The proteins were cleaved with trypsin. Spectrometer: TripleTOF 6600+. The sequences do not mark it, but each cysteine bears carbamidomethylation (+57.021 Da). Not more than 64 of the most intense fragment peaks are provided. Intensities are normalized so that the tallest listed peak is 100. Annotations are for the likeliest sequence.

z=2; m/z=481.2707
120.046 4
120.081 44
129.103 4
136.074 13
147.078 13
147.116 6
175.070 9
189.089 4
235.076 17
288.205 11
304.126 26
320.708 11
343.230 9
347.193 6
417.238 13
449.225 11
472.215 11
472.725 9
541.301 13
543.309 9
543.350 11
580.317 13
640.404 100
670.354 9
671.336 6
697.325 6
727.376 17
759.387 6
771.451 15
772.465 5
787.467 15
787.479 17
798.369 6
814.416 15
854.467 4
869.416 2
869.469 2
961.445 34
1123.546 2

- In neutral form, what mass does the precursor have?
  Result 960.527 Da; calc: (m/z − 1.00728) × 2.

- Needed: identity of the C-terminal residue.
  That is lysine (K).

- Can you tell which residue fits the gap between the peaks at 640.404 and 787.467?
  The interval measures 147.063 and matches phenylalanine (F), residue mass 147.068.

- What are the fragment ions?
  343.23,y3 +PVK
543.35,y5 +TV
640.40,y6 +P
320.71,y6^2
787.47,y7 +F
175.07,b2 +SS
129.10,y1-H2O
304.13,b3-H2O
147.08,a2
120.08,imm F

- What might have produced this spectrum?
  SSFPTVPVK
ID confidence: almost certain

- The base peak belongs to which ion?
  m/z 640.404 corresponds to y6, i.e. the last 6 residues (PTVPVK), charge 1+.

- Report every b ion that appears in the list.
  b2.

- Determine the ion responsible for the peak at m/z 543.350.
  m/z 543.350: y5, the last 5 residues (TVPVK), charge 1+.